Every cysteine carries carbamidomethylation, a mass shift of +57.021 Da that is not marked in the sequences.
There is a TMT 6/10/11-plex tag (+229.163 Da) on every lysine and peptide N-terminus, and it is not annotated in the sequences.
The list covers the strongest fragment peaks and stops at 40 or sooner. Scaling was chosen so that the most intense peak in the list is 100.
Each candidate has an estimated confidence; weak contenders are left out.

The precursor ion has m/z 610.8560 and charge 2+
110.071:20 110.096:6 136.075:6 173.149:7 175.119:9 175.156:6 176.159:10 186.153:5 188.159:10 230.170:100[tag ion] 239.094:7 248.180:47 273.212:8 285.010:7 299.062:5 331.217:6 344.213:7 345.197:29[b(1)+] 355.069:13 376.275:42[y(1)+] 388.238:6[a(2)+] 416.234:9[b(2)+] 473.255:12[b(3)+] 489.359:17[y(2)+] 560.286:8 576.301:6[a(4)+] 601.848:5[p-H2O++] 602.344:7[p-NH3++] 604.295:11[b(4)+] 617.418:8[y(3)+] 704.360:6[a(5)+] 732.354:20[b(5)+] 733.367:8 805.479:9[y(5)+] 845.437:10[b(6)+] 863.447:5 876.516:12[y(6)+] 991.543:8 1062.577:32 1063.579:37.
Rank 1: DAGMQLK
Estimated probability: 0.99
Not ruled out: -
PTMs: only the fixed ones | Calculated monoisotopic mass: 1219.7000 Da | Cleavages seen: 6 of 6 | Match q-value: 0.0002 | Taxon: Oreochromis niloticus | Measured neutral mass: 1219.697 Da

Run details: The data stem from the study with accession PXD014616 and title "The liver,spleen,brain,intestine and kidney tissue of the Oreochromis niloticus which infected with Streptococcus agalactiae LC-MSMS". The sample analysed here came from Oreochromis niloticus niloticus. Experimental condition: fraction: 10. The digest was prepared with trypsin. Instrument used: Q Exactive. Fragmentation used: HCD.